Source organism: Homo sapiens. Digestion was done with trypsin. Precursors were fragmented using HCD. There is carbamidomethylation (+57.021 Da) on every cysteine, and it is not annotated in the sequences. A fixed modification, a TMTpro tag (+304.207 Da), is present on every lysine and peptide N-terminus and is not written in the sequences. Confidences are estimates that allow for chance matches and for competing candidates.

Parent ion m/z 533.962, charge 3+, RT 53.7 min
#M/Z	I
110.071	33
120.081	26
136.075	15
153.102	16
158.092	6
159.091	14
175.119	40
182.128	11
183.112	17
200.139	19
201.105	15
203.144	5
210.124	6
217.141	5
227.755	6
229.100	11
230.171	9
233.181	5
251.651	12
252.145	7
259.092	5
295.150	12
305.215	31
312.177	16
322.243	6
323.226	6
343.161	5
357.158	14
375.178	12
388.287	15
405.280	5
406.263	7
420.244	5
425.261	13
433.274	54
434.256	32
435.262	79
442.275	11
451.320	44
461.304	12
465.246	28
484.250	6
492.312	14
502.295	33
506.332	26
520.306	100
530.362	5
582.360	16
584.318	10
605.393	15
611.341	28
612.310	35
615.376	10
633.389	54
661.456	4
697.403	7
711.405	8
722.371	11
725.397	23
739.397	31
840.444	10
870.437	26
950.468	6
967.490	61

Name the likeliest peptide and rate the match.
1. QSLPMQWLHR [99%]

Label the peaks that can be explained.
imm(H) (110.07), y1-NH3 (158.09), imm(W) (159.09), y1 (175.12), PM-CO internal (201.11), PM internal (229.10), y2-NH3 (295.15), whole tag (305.22), y2 (312.18), PMQ internal (357.16), a1 (405.28), y3 (425.26), b1 (433.27), y7++ (484.25), a2 (492.31), b2-H2O (502.30), b2 (520.31), a3 (605.39), y4 (611.34), b3-H2O (615.38), b3 (633.39), y5-NH3 (722.37), y5 (739.40), y6 (870.44), y7-NH3 (950.47), y7 (967.49)

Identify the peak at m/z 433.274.
Ion: b1. m/z: 433.274. Corresponds to the first residue (Q), charge 1+.

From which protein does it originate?
E3 ubiquitin-protein ligase listerin (LTN1, O94822), residues 959 to 968.